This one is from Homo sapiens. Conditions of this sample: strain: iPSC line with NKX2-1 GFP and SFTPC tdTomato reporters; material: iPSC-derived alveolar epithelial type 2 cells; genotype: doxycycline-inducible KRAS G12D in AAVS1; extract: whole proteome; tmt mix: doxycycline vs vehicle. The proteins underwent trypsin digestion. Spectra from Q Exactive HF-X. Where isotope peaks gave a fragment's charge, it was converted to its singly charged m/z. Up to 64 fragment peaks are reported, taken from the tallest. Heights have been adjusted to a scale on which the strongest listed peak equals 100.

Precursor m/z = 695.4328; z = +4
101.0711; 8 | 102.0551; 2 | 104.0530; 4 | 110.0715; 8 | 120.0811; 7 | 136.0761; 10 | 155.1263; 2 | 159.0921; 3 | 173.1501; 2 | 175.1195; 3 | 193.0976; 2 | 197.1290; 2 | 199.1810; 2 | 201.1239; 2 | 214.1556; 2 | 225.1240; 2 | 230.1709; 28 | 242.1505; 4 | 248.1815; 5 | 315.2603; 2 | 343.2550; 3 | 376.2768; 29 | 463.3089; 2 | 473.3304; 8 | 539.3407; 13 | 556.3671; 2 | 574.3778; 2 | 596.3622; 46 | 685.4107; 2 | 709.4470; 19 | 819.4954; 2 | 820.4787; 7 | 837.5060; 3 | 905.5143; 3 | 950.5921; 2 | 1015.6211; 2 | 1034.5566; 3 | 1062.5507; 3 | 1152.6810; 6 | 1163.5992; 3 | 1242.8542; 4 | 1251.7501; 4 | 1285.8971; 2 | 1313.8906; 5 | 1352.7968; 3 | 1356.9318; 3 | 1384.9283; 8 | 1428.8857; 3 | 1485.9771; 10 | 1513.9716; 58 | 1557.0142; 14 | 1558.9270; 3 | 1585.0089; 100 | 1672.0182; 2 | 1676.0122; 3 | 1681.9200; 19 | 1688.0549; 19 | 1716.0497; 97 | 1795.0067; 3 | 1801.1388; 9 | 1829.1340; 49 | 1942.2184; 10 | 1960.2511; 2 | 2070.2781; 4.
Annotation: 1585.0089: b9 | 1716.0497: b10 | 1513.9716: b8 | 1829.1340: b11 | 596.3622: y3 | 376.2768: y1 | 230.1709: intact tag | 1688.0549: a10 | 709.4470: y4 | 1557.0142: a9 | 539.3407: y2 | 1942.2184: b12 | 1485.9771: a8 | 136.0761: imm. Y | 1801.1388: a11 | 101.0711: imm. Q | 1384.9283: b7 | 820.4787: y5-NH3 | 1313.8906: b6 | 2070.2781: b13 | 242.1505: LQ internal | 104.0530: imm. M | 1242.8542: b5 | 837.5060: y5 | 343.2550: b1 | 1356.9318: a7 | 950.5921: y6 | 214.1556: LQ-CO internal | 1285.8971: a6 | 315.2603: a1 | 102.0551: imm. E
Putative IDs:
1. [+229.1629]-IAK[+229.1629]K[+229.1629]NAAEAMLLQLGYK[+229.1629]: almost certain
Formula: C116[13C]16H224N26[15N]4O31S
Monoisotopic mass: 2777.7013 Da
Precursor error: +0.3 ppm
Explained intensity: 83%
Backbone bonds with an ion: 13 of 16
Species: Homo sapiens
Measured neutral mass: 2777.702 Da
Order taken from the database: A2-N5